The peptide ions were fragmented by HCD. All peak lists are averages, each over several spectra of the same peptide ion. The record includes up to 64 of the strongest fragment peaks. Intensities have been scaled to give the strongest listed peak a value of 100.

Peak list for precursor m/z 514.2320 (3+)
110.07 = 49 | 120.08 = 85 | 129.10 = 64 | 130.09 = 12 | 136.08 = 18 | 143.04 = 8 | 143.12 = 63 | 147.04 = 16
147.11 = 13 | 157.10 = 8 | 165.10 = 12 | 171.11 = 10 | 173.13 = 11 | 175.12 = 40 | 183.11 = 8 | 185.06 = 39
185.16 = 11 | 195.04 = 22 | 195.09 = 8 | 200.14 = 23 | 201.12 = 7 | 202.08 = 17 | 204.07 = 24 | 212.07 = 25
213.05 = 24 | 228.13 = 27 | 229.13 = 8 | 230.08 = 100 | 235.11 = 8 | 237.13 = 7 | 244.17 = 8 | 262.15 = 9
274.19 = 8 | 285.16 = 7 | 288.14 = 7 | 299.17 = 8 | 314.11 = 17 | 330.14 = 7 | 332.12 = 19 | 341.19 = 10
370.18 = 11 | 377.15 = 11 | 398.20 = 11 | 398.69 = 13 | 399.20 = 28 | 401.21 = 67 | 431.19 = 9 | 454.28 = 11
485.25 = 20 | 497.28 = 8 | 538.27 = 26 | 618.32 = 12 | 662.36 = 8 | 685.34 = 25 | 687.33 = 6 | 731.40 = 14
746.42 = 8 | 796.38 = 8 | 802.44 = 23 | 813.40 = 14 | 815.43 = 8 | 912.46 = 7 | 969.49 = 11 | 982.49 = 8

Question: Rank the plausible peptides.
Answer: DNFY(+31.99)GVQFHPER
Probability correct: 99%

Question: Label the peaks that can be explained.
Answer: 110.07 immonium H | 120.08 immonium F | 129.10 internal GV-CO | 136.08 immonium Y | 157.10 internal GV | 175.12 y1 | 200.14 internal VQ-CO | 202.08 a2 | 212.07 b2-H2O | 213.05 b2-NH3 | 228.13 internal VQ | 230.08 b2 | 285.16 internal GVQ | 377.15 b3 | 398.20 y6-H2O²⁺ | 398.69 y6-NH3²⁺ | 401.21 y3 | 485.25 y8²⁺ | 538.27 y4 | 685.34 y5 | 796.38 y6-NH3 | 813.40 y6 | 912.46 y7 | 969.49 y8